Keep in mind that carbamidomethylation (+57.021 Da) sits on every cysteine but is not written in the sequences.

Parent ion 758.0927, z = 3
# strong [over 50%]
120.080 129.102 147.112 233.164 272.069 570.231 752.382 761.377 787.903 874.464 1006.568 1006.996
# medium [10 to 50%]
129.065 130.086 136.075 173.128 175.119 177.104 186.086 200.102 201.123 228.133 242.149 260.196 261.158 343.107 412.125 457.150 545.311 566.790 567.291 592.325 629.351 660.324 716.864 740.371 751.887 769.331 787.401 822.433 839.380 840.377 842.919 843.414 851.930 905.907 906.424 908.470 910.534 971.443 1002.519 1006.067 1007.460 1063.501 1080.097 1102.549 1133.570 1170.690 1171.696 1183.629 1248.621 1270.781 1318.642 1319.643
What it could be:
* LFTTVRPLIEVQLSEEQIR isolated at M+1 | 60%
* LFTTVRPLIEVQ(+0.98)LSEEQIR | 15%
Observed mass: 2271.256 Da (M+1 peak)
Peaks accounted for, taking the likeliest candidate:
175.119: y1
545.311: y4
761.377: y6
874.464: y7
1002.519: y8
1006.067: y17^2
261.158: b2
1170.690: b10
233.164: a2
120.080: F immonium
1006.568: y17^2 13C
1171.696: b10 13C

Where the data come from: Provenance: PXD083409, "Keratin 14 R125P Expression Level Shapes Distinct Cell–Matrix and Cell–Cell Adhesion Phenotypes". Species: Homo sapiens. Experimental condition: material: integrin adhesion complexes from keratinocytes; time: 72 h culture; extract: DTBP-crosslinked integrin adhesion complex isolation, in-gel trypsin digestion. Proteins were digested with trypsin. Spectra were acquired on Q Exactive HF.